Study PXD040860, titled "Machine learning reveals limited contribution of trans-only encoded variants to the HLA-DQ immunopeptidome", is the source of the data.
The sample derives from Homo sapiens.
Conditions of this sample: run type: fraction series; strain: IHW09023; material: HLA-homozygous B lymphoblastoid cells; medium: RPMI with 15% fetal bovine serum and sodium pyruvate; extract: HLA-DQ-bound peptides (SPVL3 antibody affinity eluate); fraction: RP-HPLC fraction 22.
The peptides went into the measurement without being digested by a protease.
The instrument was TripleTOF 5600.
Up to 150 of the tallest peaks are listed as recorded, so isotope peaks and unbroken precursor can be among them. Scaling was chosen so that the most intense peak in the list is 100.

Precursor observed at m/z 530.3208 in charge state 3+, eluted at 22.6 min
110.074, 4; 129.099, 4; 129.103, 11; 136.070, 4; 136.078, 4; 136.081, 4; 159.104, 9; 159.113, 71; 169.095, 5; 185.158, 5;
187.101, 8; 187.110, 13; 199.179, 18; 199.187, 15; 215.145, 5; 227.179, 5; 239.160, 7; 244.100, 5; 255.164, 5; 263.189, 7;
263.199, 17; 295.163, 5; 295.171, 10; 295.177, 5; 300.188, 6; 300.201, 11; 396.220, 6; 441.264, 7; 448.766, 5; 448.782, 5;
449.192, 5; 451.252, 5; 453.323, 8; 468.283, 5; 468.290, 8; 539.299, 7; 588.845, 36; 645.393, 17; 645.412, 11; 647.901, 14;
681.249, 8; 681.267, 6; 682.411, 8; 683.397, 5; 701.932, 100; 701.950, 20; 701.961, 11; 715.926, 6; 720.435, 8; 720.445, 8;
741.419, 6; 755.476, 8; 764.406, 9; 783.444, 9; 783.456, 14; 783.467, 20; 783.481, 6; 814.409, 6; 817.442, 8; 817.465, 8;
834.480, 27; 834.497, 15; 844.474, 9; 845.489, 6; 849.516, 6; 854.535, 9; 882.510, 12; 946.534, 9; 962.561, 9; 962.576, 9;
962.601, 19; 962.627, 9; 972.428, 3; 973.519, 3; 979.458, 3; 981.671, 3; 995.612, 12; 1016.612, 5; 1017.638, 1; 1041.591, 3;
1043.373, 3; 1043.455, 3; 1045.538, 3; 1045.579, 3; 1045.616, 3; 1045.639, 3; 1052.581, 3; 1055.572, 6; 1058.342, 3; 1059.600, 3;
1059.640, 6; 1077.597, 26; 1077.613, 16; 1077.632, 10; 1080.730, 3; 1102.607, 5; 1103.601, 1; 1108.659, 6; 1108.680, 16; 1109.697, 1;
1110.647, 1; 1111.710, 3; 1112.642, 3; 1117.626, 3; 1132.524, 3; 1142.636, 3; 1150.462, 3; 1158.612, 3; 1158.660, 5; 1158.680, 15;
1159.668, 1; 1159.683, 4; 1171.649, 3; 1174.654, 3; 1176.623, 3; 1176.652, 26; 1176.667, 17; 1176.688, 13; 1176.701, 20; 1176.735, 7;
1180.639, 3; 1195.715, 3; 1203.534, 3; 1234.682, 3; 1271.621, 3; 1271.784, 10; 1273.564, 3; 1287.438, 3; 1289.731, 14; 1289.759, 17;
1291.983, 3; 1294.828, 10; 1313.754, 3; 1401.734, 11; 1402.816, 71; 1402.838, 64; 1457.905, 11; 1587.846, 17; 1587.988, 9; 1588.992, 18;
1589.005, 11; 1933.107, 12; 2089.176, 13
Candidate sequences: {"SVIIVDKNGRLVYL": "99%"}
Chemical formula: C73H125N19O20; Mass error: +3.6 ppm; Intensity explained: 36%; Bond coverage: 10 of 13; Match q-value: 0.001; Species: Homo sapiens; Order not shown by the fragments: S1-V2, G9-L11
Fragment ions:
136.078,imm Y
159.113,a_2+
169.095,b_2-H2O+
187.110,b_2+
295.163,y_2+
300.188,b_3+
441.264,internal NGRL
468.290,y_12+++
539.299,y_9++
588.845,y_10++
645.393,y_11++
647.901,b_12++
701.932,y_12++
720.435,b_13-H2O++
720.445,y_6+
755.476,b_7+
817.465,y_7-NH3+
834.480,y_7+
962.576,y_8+
1059.600,y_9-H2O+
1077.613,y_9+
1158.660,y_10-H2O+
1159.668,y_10-H2O+ isotope
1176.667,y_10+
1195.715,b_11+
1271.784,y_11-H2O+
1289.759,y_11+
1294.828,b_12+
1402.838,y_12+
1457.905,b_13+